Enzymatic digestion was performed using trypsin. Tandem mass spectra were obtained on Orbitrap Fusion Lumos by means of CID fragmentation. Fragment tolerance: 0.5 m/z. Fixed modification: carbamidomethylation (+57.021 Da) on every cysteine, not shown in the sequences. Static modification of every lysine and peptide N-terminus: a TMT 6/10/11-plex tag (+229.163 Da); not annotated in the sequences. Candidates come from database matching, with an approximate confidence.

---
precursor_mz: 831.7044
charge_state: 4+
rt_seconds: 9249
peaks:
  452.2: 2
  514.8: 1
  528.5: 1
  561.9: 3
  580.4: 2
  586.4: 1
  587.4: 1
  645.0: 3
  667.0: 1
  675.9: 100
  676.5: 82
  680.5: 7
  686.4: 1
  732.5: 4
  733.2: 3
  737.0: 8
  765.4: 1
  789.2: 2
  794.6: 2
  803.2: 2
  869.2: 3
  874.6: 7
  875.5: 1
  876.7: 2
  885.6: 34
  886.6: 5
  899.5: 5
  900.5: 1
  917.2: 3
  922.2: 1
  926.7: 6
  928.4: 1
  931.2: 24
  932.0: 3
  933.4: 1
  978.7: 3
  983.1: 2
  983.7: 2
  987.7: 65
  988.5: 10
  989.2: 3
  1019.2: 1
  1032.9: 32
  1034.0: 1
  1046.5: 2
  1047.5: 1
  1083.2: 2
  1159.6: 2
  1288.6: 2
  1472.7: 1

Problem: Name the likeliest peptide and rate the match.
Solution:
1. DGNASGTTLLEALDCILPPTRPTDKPL	near certain, 99%

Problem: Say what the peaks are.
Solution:
ion	m/z
y6	899.5
y10 2+	675.9
y11 2+	732.5
y13 2+	869.2
y14 2+	926.7
y17 2+	1083.2
b9	1046.5
b10	1159.6
b13	1472.7
b13 2+	737.0
b14 2+	794.6
b15 2+	874.6
b16 2+	931.2
b17 2+	987.7
b25 3+	1032.9
b17-H2O 2+	978.7
y6 isotope	900.5
b9 isotope	1047.5